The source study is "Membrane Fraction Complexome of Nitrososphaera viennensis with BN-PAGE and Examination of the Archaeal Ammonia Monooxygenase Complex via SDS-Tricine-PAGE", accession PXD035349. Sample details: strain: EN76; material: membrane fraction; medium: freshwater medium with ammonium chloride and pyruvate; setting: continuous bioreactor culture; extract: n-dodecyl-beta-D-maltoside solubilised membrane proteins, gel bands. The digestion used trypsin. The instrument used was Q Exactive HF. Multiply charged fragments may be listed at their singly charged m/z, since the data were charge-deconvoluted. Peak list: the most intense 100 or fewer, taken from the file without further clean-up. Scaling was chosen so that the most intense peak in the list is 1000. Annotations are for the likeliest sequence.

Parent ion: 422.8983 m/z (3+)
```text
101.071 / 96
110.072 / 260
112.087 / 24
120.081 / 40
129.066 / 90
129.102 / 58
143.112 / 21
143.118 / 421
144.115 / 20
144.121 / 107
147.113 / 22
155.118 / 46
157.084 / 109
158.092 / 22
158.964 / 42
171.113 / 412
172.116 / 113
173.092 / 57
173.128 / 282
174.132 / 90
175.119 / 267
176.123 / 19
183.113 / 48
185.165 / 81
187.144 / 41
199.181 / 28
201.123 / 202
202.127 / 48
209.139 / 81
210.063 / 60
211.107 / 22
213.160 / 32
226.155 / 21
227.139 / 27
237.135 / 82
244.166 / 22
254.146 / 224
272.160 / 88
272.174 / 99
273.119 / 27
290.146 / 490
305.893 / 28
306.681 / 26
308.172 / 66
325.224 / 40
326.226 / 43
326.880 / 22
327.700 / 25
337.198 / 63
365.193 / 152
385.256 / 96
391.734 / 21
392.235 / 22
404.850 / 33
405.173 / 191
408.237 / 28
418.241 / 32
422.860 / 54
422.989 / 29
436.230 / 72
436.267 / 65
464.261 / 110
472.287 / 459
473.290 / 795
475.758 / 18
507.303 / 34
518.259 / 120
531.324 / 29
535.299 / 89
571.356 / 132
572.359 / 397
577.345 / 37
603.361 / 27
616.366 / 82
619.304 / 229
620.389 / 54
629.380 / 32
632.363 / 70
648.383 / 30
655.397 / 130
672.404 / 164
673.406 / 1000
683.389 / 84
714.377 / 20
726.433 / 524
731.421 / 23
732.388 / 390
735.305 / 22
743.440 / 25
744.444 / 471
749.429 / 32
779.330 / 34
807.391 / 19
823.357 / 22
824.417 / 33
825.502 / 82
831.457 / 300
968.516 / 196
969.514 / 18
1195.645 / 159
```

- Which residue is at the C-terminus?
  Arginine (R).

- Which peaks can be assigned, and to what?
  101.071 = a2, 110.072 = imm H, 112.087 = imm R-NH3, 129.066 = b2, 158.092 = a3, 175.119 = y1, 176.123 = y1 M+1, 273.119 = y2-NH3, 290.146 = y2, 308.172 = int GIH, 365.193 = int GGIH, 405.173 = y3, 408.237 = a5, 436.230 = b5, 475.758 = y8-H2O^2, 507.303 = a6, 518.259 = y4, 535.299 = b6, 619.304 = y5, 620.389 = a7, 648.383 = b7, 714.377 = y6-H2O, 731.421 = b8-H2O, 732.388 = y6, 749.429 = b8, 831.457 = y7, 968.516 = y8, 969.514 = y8 M+1, 1195.645 = y11

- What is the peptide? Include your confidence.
  AGGIHVLTIDDR [99%]

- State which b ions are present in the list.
  b2, b5, b6, b7 and b8.